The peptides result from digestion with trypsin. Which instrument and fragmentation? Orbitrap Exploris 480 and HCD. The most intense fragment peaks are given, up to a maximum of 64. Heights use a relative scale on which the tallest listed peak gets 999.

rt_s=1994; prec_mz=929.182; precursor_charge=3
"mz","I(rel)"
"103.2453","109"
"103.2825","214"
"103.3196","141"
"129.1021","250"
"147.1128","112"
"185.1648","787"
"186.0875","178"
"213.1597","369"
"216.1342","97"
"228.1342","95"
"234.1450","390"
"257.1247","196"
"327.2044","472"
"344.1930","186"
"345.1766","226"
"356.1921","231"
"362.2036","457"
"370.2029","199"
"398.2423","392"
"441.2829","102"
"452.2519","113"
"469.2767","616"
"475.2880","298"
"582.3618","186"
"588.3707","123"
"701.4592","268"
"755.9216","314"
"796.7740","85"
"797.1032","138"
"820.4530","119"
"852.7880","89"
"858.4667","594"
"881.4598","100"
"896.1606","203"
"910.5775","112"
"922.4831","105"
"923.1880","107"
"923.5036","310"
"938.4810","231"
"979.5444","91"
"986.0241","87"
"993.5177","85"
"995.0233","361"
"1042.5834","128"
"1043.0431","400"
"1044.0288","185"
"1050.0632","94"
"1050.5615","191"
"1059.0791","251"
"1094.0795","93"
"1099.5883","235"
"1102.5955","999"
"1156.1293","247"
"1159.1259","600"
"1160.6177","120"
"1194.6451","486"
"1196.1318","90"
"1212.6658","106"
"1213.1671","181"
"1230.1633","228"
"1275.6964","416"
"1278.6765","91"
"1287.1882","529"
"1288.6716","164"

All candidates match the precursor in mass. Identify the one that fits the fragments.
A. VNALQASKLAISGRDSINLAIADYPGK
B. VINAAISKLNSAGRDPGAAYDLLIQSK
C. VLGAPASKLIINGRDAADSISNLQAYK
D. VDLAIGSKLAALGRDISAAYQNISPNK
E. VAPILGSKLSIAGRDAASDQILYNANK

Candidate B.

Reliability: confident
Marked peaks:
ion	m/z
y(1)-18	129.1021
y(1)	147.1128
a(2)	185.1648
internal NA	186.0875
b(2)	213.1597
y(2)-18	216.1342
internal IN	228.1342
y(2)	234.1450
internal NAA	257.1247
b(3)	327.2044
y(3)-18	344.1930
y(3)-17	345.1766
y(3)	362.2036
b(4)	398.2423
a(5)	441.2829
b(5)-17	452.2519
b(5)	469.2767
y(4)	475.2880
b(6)	582.3618
y(5)	588.3707
y(6)	701.4592
b(15)^2+	755.9216
y(25)^3+	858.4667
y(17)^2+	881.4598
y(26)^3+	896.1606
b(9)	910.5775
precursor-17^3+	923.5036
y(18)^2+	938.4810
y(8)	979.5444
y(19)-18^2+	986.0241
y(19)^2+	995.0233
b(21)^2+	1043.0431
y(20)-18^2+	1050.0632
y(20)-17^2+	1050.5615
y(20)^2+	1059.0791
y(21)-17^2+	1094.0795
b(22)^2+	1099.5883
y(21)^2+	1102.5955
b(23)^2+	1156.1293
y(22)^2+	1159.1259
y(23)^2+	1194.6451
b(24)^2+	1212.6658
b(24)^2+ M+1	1213.1671
y(24)^2+	1230.1633
y(12)	1275.6964
y(25)-17^2+	1278.6765
y(25)^2+	1287.1882